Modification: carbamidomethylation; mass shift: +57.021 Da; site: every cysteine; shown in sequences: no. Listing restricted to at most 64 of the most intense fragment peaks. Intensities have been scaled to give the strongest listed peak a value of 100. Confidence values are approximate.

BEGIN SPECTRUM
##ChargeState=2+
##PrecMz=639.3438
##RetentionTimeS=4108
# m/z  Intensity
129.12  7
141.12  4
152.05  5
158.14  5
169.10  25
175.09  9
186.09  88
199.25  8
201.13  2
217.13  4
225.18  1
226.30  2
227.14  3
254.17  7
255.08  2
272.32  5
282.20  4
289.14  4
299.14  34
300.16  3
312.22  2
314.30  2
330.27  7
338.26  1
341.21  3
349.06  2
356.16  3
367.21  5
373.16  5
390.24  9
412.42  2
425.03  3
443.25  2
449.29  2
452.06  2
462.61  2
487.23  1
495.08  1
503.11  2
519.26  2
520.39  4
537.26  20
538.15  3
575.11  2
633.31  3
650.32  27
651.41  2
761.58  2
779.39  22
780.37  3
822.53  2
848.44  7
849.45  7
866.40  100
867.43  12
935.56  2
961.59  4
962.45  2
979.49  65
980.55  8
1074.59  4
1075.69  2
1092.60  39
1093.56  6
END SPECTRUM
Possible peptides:
  GQLLSELFTNR	fair
  GQLISELFTNR	speculative
These differ only by I and L, which have the same mass.
Observed mass: 1276.673 Da
Matched peaks, taking the likeliest candidate:
175.09: y1
289.14: y2
390.24: y3
537.26: y4
650.32: y5
779.39: y6
866.40: y7
979.49: y8
1092.60: y9
186.09: b2
299.14: b3
373.16: y3-NH3
633.31: y5-NH3
848.44: y7-H2O
849.45: y7-NH3
1074.59: y9-H2O
169.10: b2-NH3
282.20: b3-NH3
538.15: y4 M+1
651.41: y5 M+1
780.37: y6 M+1
867.43: y7 M+1
980.55: y8 M+1
1075.69: y9-H2O M+1
1093.56: y9 M+1

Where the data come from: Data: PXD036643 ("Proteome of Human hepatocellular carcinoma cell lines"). Sample: Homo sapiens. Sample details: run type: fraction series; strain: HCCLM3; material: cultured cells; health: hepatocellular carcinoma; medium: DMEM with 10% fetal bovine serum; extract: whole-cell lysate tryptic peptides, high-pH reversed-phase fractionated; fraction: 6. Protease for the digest: trypsin. MS/MS on Q Exactive HF, fragmentation by HCD. MS2 resolution: low (0.5 m/z tolerance).